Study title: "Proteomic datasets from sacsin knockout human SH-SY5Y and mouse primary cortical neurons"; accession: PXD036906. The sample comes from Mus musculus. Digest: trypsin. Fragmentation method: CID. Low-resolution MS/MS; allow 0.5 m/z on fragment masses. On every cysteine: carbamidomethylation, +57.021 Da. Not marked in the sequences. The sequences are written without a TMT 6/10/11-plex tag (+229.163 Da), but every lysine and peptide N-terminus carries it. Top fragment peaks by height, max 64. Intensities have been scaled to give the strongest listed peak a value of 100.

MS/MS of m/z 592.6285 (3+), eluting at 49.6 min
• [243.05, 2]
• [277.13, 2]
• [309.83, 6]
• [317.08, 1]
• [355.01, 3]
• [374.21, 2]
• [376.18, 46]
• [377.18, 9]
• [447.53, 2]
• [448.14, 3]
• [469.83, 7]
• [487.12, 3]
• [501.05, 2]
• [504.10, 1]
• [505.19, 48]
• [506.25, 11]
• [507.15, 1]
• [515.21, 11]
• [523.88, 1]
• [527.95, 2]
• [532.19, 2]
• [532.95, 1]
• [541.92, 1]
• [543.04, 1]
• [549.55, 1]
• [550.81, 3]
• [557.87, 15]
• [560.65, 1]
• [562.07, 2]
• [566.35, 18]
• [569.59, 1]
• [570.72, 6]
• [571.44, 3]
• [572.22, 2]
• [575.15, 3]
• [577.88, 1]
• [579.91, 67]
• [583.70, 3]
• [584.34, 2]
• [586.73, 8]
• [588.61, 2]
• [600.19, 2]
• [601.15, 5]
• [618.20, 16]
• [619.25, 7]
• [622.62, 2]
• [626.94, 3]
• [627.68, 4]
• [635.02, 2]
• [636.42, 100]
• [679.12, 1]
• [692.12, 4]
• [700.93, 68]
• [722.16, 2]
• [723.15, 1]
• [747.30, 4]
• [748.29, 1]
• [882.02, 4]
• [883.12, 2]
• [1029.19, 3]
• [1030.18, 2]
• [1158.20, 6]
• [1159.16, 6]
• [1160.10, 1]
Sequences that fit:
  SCGTSCFELEK, very strong
Modified residues: only the fixed ones | Molecular formula: C69[13C]8H124N16[15N]2O25S2 | Monoisotopic mass: 1774.8636 Da | Error: +0.1 ppm | Explained intensity: 79% | Bonds covered: 7 of 10 | Observed mass: 1774.864 Da
Annotated peaks: b9++ at 636.42, b10++ at 700.93, b8++ at 579.91, y2 at 505.19, y1 at 376.18, y3 at 618.20, b7++ at 515.21, y2 isotope at 506.25, y1 isotope at 377.18, p-H2O+++ at 586.73, y3 isotope at 619.25, b8-H2O++ at 570.72, b8 at 1158.20, y3-NH3 at 601.15, b6 at 882.02, y4 at 747.30, b7 at 1029.19, y2-H2O at 487.12, y4++ at 374.21, b5 at 722.16, b4 at 635.02, b6 isotope at 883.12, y6++ at 527.95, b7 isotope at 1030.18, y4 isotope at 748.29, b5 isotope at 723.15